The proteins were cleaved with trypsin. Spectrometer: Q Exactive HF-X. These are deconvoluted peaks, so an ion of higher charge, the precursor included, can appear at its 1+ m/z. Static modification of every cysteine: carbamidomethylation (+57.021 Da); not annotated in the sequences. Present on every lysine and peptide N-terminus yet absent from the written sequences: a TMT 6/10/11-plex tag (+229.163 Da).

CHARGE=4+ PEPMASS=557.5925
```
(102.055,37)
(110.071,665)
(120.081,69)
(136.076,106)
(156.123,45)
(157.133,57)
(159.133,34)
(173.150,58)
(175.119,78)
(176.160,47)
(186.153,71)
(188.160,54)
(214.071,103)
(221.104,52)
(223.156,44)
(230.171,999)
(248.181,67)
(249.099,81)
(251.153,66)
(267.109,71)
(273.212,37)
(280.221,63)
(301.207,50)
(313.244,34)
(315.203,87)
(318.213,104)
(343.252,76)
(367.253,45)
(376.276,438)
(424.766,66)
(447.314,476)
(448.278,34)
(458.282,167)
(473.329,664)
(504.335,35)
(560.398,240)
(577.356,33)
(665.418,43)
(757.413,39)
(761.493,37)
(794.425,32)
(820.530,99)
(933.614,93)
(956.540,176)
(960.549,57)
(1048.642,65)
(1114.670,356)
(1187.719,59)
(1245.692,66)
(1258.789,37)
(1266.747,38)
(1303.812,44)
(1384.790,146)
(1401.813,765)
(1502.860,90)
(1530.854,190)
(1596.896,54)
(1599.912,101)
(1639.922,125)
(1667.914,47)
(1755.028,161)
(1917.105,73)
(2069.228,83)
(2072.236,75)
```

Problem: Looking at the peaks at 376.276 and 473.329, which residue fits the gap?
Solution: The gap amounts to 97.053; the matching residue is proline (P) at residue mass 97.053.

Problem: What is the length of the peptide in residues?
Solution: The peptide is 12 residues long.

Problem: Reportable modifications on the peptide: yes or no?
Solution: None to report.

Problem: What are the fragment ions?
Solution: whole tag at 230.171, y2 at 473.329, y1 at 376.276, b10 at 1755.028, F immonium at 120.081, b4^2 at 424.766, b6 at 1048.642, y7 at 1266.747, b3 at 761.493

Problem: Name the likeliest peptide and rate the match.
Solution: KSSSISSFKDPK (very strong)

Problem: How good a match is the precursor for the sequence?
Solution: The mass error is +0.6 ppm, as the calculated m/z is 557.5922.

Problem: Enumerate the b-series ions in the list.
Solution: b3, b4, b6 and b10.

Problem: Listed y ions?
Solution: y1, y2 and y7.

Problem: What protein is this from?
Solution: Plastin-2 (LCP1, P13796), residues 534 to 545.